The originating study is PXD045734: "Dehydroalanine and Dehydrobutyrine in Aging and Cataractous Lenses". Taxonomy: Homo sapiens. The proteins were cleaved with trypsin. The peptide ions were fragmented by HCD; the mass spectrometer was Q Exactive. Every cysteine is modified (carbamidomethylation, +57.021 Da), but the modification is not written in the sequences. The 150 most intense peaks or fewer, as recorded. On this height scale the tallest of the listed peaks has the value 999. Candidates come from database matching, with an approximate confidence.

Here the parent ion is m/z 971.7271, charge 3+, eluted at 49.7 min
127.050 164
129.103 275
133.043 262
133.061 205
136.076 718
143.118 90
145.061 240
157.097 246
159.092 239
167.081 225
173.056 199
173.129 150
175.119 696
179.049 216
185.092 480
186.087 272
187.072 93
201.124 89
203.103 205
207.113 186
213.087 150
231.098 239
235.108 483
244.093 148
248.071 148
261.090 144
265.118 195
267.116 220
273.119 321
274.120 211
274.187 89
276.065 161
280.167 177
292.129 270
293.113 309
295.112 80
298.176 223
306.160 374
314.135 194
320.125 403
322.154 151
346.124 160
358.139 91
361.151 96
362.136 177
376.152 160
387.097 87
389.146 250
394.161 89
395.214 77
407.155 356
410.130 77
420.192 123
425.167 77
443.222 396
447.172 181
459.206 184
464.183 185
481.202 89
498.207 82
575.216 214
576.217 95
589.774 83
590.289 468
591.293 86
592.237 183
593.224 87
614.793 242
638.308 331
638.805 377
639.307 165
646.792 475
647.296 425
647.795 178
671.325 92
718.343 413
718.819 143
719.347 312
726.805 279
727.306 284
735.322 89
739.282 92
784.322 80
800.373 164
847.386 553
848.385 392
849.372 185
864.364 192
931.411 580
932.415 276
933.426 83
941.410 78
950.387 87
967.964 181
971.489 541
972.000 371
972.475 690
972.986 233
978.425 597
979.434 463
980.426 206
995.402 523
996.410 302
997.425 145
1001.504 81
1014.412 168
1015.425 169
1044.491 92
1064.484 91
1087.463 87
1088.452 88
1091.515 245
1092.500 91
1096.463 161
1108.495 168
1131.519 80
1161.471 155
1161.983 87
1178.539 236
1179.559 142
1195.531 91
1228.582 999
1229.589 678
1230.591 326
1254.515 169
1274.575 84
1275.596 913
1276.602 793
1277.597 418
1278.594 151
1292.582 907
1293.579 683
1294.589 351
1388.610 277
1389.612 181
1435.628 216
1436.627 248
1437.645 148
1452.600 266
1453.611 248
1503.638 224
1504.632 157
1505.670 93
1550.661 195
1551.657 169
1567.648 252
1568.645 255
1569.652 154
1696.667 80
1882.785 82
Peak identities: 175.119 y1 +R, 322.154 y2 +M(+15.99), 459.206 y3 +H, 735.322 y5 +Q(+0.98)F, 864.364 y6 +E, 995.402 y7 +M, 498.207 y7++, 1108.495 y8 +I, 1195.531 y9 +S, 1292.582 y10 +P, 646.792 y10++, 1452.600 y11 +C, 726.805 y11++, 1567.648 y12 +D, 784.322 y12++, 1696.667 y13 +E, 1014.412 y16++ +ETT, 1161.471 y18++ +MY, 173.056 b2 +GD, 320.125 b3 +F, 407.155 b4 +S, 464.183 b5 +G, 592.237 b6 +Q, 395.214 y3-CH4SO, 671.325 y5-CH4SO, 800.373 y6-CH4SO, 931.411 y7-CH4SO, 1044.491 y8-CH4SO, 1228.582 y10-CH4SO, 1274.575 y10-H2O, 614.793 y10-CH4SO++, 1388.610 y11-CH4SO, 1503.638 y12-CH4SO, 389.146 b4-H2O, 575.216 b6-NH3, 145.061 a2, 292.129 a3, 950.387 precursor-CH4SO+++, 273.119 internal SGQ, 280.167 internal PSI-H2O, 298.176 internal PSI, 346.124 internal TED, 376.152 internal YET-H2O, 394.161 internal YET, 447.172 internal TTED, 133.043 C(cam) immonium, 136.076 Y immonium, 576.217 b6-NH3 M+1, 647.296 y10++ M+1, 647.795 y10++ M+2, 727.306 y11++ M+1, 932.415 y7-CH4SO M+1, 933.426 y7-CH4SO M+2, 996.410 y7 M+1, 1229.589 y10-CH4SO M+1, 1230.591 y10-CH4SO M+2, 1293.579 y10 M+1, 1294.589 y10 M+2, 1389.612 y11-CH4SO M+1, 1453.611 y11 M+1, 1504.632 y12-CH4SO M+1, 1568.645 y12 M+1, 1569.652 y12 M+2
Shortlist:
1. GDFSGQMYETTEDCPSIMEQ(+0.98)FHM(+15.99)R (prob. 50%)
2. GDFSGQMYETTEDCPSIMEQ(+0.98)FH(+15.99)MR (prob. 20%)
3. GDFSGQMYETTEDCPSIM(+15.99)EQ(+0.98)FHMR (prob. 20%)
Taxon: Homo sapiens